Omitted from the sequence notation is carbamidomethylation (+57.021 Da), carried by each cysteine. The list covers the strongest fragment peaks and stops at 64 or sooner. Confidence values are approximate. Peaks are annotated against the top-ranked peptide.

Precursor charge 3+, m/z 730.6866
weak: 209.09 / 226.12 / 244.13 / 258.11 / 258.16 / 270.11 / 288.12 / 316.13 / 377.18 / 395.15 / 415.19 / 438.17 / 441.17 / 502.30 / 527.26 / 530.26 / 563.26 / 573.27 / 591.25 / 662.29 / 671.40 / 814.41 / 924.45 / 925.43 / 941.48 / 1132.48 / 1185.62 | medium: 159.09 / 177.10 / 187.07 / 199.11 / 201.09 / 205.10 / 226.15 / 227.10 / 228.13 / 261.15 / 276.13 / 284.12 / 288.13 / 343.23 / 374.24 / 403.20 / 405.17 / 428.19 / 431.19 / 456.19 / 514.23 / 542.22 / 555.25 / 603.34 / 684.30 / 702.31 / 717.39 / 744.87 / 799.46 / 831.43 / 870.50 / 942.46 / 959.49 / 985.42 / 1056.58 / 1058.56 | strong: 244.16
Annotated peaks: 205.10 is internal GF, 159.09 is W immonium, 831.43 is y7, 959.49 is y8, 942.46 is y8-NH3, 261.15 is y2, 456.19 is b4-H2O, 374.24 is y3, 1058.56 is y9, 228.13 is internal VQ, 284.12 is internal PEG, 744.87 is y13 2+, 227.10 is internal EP, 555.25 is b5-H2O, 717.39 is y6, 603.34 is y5, 684.30 is b6-H2O, 985.42 is b9, 431.19 is internal PEGF, 177.10 is internal GF-CO, 187.07 is b2, 199.11 is internal EP-CO, 702.31 is b6, 288.13 is internal TW, 814.41 is y7-NH3, 1132.48 is b10, 502.30 is y4, 573.27 is b5, 415.19 is internal WVE, 288.12 is b3, 530.26 is internal PEGFV, 209.09 is internal EP-H2O, 270.11 is b3-H2O, 244.13 is y2-NH3, 941.48 is y8-H2O
Peptide: EGTWVEPEGFVQNNTQLNK
Probability: 99%
Alternative assignments: none close
Modifications: none; Calculated mass: 2189.0389 Da; Error: -0.4 ppm; Share of listed intensity explained: 56%; Backbone bonds with an ion: 13 of 18; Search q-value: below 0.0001; Protein match: IQ motif containing GTPase activating protein 1 (IQGAP1, A0A671W2W0); Species: Sparus aurata; Observed mass: 2189.038 Da; Order not shown by the fragments: E1-G2, W4-V5, P7-G9, N18-K19

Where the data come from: Sample origin: Sparus aurata. The sample: material: skin mucus; treatment: hypoxia. Protein digestion was performed with trypsin. Acquisition instrument: Q Exactive.